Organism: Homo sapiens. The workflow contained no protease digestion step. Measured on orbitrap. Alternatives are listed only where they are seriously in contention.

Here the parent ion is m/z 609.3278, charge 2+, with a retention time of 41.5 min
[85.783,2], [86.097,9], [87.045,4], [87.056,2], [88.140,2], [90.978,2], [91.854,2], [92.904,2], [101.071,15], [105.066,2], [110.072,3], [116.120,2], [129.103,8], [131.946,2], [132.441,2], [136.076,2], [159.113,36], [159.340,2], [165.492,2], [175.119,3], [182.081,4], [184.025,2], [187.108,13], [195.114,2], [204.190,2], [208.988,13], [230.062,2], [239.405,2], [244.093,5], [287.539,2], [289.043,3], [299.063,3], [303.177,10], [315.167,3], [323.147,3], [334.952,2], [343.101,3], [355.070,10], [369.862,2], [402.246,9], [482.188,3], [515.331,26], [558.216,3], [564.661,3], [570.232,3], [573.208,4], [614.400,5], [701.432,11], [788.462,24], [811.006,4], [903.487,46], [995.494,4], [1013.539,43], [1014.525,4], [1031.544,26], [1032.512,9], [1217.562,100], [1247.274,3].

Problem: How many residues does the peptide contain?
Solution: The peptide has 11 residues.

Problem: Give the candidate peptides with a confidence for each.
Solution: SVQDSSVLVQR
Probability: 99%

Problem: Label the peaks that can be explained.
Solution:
86.097	Imm-L/I
101.071	Imm-Q
159.113	a(2)
175.119	y(1)
187.108	b(2)
244.093	internal-QD
303.177	y(2)
315.167	b(3)
402.246	y(3)
515.331	y(4)
614.400	y(5)
701.432	y(6)
788.462	y(7)
903.487	y(8)
1013.539	y(9)-H2O
1014.525	y(9)-NH3
1031.544	y(9)